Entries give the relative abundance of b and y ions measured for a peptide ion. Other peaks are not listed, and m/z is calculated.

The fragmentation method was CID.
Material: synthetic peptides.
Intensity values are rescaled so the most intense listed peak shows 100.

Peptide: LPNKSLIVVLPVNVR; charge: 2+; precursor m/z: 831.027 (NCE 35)
274.187   1 y2+,
325.187   2 b3+,
388.230   1 y3+,
433.279   1 b8++,
453.282   20 b4+,
482.813   1 b9++,
487.299   2 y4+,
539.355   1 b10++,
540.314   8 b5+,
561.374   1 y10++,
584.352   89 y5+,
587.882   1 b11++,
637.416   1 b12++,
653.398   31 b6+,
668.937   12 y12++,
694.437   4 b13++,
697.436   68 y6+,
725.959   13 y13++,
766.482   63 b7+,
774.485   14 y14++,
796.504   75 y7+,
865.551   45 b8+,
895.572   100 y8+,
964.619   49 b9+,
1008.656   72 y9+,
1077.703   69 b10+,
1121.740   37 y10+,
1174.756   1 b11+,
1208.772   60 y11+,
1273.824   2 b12+,
1336.867   4 y12+,
1387.867   1 b13+,
1450.910   4 y13+,
1486.936   5 b14+,
1547.963   1 y14+

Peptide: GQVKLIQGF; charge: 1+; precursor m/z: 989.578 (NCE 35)
285.156   4 b3+,
351.166   1 y3+,
413.251   8 b4+,
464.250   1 y4+,
526.335   47 b5+,
577.334   4 y5+,
639.419   100 b6+,
705.429   28 y6+,
767.477   68 b7+,
804.498   17 y7+,
824.499   30 b8+,
932.556   1 y8+

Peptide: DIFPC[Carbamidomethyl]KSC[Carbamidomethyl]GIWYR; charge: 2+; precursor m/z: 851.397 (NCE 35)
338.182   2 y2+,
376.187   1 b3+,
381.186   1 b6++,
471.219   1 y7++,
473.239   1 b4+,
524.262   7 y3+,
533.228   1 b9++,
535.266   1 y8++,
615.281   6 y9++,
633.270   1 b5+,
637.346   1 y4+,
663.808   100 y10++,
694.367   3 y5+,
737.342   45 y11++,
761.365   1 b6+,
764.342   1 b12++,
793.884   23 y12++,
854.398   2 y6+,
941.430   20 y7+,
1008.428   1 b8+,
1065.449   1 b9+,
1069.525   9 y8+,
1178.533   1 b10+,
1229.555   4 y9+,
1326.608   25 y10+,
1364.613   1 b11+,
1473.677   1 y11+,
1527.676   1 b12+

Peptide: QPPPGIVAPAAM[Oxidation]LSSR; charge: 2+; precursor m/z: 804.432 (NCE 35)
226.119   1 b2+,
262.151   1 y2+,
323.171   1 b3+,
349.183   1 y3+,
420.224   1 b4+,
424.718   1 y8++,
460.237   4 y9++,
462.267   2 y4+,
477.246   1 b5+,
566.313   1 y11++,
590.330   1 b6+,
609.302   2 y5+,
680.340   3 y6+,
689.398   1 b7+,
691.877   100 y14++,
740.403   4 y15++,
751.377   1 y7+,
760.435   2 b8+,
848.429   36 y8+,
857.488   1 b9+,
919.467   56 y9+,
928.525   1 b10+,
999.562   1 b11+,
1018.535   29 y10+,
1131.619   2 y11+,
1146.598   1 b12+,
1188.641   1 y12+,
1259.682   1 b13+,
1285.693   2 y13+,
1346.714   1 b14+,
1382.746   4 y14+,
1433.746   1 b15+,
1479.799   1 y15+

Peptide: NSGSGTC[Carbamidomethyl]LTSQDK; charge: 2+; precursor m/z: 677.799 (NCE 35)
202.082   10 b2+,
259.104   9 b3+,
262.140   16 y2+,
346.136   16 b4+,
346.185   16 y6++,
390.198   12 y3+,
403.157   3 b5+,
426.200   1 y7++,
477.230   96 y4+,
504.205   7 b6+,
505.235   6 y9++,
548.751   6 y10++,
577.261   63 y11++,
578.278   89 y5+,
620.777   61 y12++,
664.236   3 b7+,
691.362   34 y6+,
777.320   12 b8+,
851.393   82 y7+,
878.367   19 b9+,
952.440   31 y8+,
965.399   4 b10+,
1009.462   100 y9+,
1093.458   9 b11+,
1096.494   45 y10+,
1153.515   68 y11+,
1208.485   13 b12+,
1240.547   1 y12+

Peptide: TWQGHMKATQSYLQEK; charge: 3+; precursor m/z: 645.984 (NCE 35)
259.153   2 y4++,
276.155   4 y2+,
288.134   22 b2+,
371.160   3 b6++,
384.200   2 y6++,
404.214   2 y3+,
416.193   2 b3+,
435.208   2 b7++,
448.230   2 y7++,
470.727   6 b8++,
473.214   3 b4+,
498.753   5 y8++,
517.298   7 y4+,
521.250   8 b9++,
534.272   3 y9++,
585.280   11 b10++,
598.320   8 y10++,
610.273   13 b5+,
663.840   13 y11++,
680.361   10 y5+,
710.327   19 b12++,
732.369   20 y12++,
741.314   5 b6+,
760.880   80 y13++,
766.869   5 b13++,
767.393   26 y6+,
824.909   100 y14++,
830.899   5 b14++,
869.409   3 b7+,
895.420   20 b15++,
895.452   20 y7+,
917.949   4 y15++,
940.446   5 b8+,
996.500   6 y8+,
1041.493   3 b9+,
1067.537   8 y9+,
1169.552   1 b10+,
1195.632   1 y10+,
1326.672   1 y11+,
1419.647   1 b12+,
1532.731   1 b13+